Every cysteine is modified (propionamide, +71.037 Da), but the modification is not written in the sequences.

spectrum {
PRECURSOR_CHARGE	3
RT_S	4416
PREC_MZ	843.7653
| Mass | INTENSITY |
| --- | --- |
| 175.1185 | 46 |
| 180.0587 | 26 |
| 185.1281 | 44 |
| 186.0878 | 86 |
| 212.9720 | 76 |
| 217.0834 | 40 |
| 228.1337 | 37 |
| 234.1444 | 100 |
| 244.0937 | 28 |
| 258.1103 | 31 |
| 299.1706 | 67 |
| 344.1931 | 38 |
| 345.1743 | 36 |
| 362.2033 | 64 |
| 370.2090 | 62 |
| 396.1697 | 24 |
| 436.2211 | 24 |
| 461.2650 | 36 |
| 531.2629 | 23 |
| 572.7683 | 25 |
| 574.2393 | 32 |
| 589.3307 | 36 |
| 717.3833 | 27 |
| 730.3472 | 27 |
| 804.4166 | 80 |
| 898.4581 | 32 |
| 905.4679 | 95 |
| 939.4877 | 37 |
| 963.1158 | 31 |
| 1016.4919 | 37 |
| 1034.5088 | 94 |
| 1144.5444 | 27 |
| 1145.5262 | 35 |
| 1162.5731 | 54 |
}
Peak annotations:
185.1281: internal LA
186.0878: b_2
217.0834: internal SE
228.1337: internal VQ
234.1444: y_2
258.1103: internal QE
299.1706: b_3
344.1931: y_3-H2O
345.1743: y_3-NH3
362.2033: y_3
370.2090: b_4
461.2650: y_4
589.3307: y_5
717.3833: y_6
730.3472: y_13-H2O++
804.4166: y_7
905.4679: y_8
939.4877: b_9
1016.4919: y_9-H2O
1034.5088: y_9
1144.5444: y_10-H2O
1145.5262: y_10-NH3
1162.5731: y_10
Best match: GQLAQLQAELSEVQETSQQVQSK, very strong, 99%
Modifications: none | Precursor mass error: +0.9 ppm | Explained intensity: 76% | Source protein: peptidylprolyl isomerase (FKBP15, A0AAA9TG77) | Taxon: Bos taurus | Order not fixed by the main ion series: G1-Q2, Q5-E9, L10-V13, S22-K23

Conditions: Sample origin: Bos taurus. Sample details: strain: German Holstein; material: kidney cortex and medulla; medium: total mixed ration, 15% crude protein. Proteins were proteolysed with trypsin. The measurements were made on Q Exactive HF.